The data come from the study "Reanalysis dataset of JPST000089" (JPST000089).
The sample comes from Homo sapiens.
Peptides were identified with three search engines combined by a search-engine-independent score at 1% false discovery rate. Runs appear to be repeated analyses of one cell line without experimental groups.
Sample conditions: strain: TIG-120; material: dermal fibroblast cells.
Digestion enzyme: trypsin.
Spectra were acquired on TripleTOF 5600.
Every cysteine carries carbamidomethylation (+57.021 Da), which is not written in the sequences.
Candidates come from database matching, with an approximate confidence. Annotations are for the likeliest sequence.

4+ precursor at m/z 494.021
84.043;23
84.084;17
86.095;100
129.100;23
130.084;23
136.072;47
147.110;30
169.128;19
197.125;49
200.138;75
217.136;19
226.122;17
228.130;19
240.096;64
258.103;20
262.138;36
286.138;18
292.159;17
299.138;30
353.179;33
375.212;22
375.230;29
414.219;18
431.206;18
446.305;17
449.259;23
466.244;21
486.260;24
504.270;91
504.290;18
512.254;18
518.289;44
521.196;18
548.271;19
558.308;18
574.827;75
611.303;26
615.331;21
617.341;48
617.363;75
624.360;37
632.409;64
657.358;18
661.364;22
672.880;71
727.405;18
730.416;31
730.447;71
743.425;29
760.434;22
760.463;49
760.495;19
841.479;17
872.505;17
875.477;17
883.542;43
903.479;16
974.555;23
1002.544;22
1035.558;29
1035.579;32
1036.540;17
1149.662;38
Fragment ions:
ion	m/z
immonium E-H2O	84.043
immonium L/I	86.095
y1-NH3	130.084
b2-H2O	197.125
b4	431.206
y5	518.289
y10++	574.827
b6-H2O	611.303
y11++	624.360
y12++	672.880
y8	872.505
y9	1035.558
Interpretation: ITSEPTPVIYTRPGNTVK [90%]
Modified residues: none; Calculated monoisotopic mass: 1972.0629 Da; Matched intensity: 25%; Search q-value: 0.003; From protein: Matrix-remodeling-associated protein 5 (MXRA5, Q9NR99); Species: Homo sapiens; Observed mass: 1972.055 Da; Residues whose order the peaks leave open: I1-E4, P5-T6, T11-P13, G14-K18